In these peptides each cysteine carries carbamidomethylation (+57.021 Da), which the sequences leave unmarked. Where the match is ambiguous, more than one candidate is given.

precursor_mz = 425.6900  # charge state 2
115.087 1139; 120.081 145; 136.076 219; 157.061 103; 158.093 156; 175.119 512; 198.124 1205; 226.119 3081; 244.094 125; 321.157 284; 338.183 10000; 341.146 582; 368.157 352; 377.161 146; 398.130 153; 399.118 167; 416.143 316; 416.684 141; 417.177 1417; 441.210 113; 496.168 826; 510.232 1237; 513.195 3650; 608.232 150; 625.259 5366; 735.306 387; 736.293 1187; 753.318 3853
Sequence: PQDGDYR
Probability: 98%
Monoisotopic mass: 849.3617 Da; Error: +4.4 ppm; Matched intensity: 95%; Taxon: Homo sapiens
Fragment ions:
115.087 1139 n/a; 120.081 145 n/a; 136.076 219 imm. Y; 157.061 103 n/a; 158.093 156 y1-NH3; 175.119 512 y1; 198.124 1205 a2; 226.119 3081 b2; 244.094 125 internal-QD; 321.157 284 y2-NH3; 338.183 10000 y2; 341.146 582 b3; 368.157 352 y6-H2O 2+; 377.161 146 y6 2+; 398.130 153 n/a; 399.118 167 n/a; 416.143 316 internal-QDGD; 416.684 141 parent-H2O 2+; 417.177 1417 parent-NH3 2+; 441.210 113 n/a; 496.168 826 b5-NH3; 510.232 1237 y4; 513.195 3650 b5; 608.232 150 y5-NH3; 625.259 5366 y5; 735.306 387 y6-H2O; 736.293 1187 y6-NH3; 753.318 3853 y6

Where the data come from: Sampled organism(s): Homo sapiens. Which fragmentation method? HCD.